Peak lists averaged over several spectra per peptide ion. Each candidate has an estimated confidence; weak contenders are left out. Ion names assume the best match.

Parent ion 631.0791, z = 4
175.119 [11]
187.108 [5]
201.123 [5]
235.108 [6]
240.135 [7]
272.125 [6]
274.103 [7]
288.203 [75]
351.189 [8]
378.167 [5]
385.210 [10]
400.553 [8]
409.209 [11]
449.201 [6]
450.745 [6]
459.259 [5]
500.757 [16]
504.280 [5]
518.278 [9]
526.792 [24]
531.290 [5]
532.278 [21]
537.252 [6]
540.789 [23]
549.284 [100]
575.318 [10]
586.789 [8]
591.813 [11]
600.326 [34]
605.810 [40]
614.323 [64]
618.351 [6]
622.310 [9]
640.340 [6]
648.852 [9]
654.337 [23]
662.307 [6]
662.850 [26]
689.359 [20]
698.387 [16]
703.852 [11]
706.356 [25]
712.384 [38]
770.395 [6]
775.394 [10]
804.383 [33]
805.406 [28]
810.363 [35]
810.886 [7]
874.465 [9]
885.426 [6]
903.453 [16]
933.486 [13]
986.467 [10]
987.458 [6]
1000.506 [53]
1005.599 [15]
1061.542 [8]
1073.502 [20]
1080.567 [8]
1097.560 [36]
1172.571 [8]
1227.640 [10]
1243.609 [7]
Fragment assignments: 175.119 (y1) | 274.103 (DSA internal) | 288.203 (y2) | 351.189 (b3) | 409.209 (PPVD internal) | 450.745 (b9-H2O^2) | 500.757 (y9^2) | 531.290 (y4) | 532.278 (b10-H2O^2) | 549.284 (y10^2) | 605.810 (b11-H2O^2) | 618.351 (b6) | 654.337 (b12-H2O^2) | 689.359 (y6) | 804.383 (y7) | 903.453 (y8) | 1000.506 (y9) | 1097.560 (y10)
What it could be: {"GHRPAVK[Carboxymethyl]GGYFPVPPVDSAQDIR": "strong, 90%"}
PTMs: carboxymethylation on K7
Elemental formula: C113H173N33O33
Matched intensity: 44%
Backbone bonds with an ion: 10 of 22
From protein: Glutamine synthetase (glnA, P0A9C5)
Stretches of unproven order: G1-R3, P4-V6, K7-V13, S18-A19, Q20-D21

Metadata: Species of origin: Escherichia coli. Fragmentation | HCD.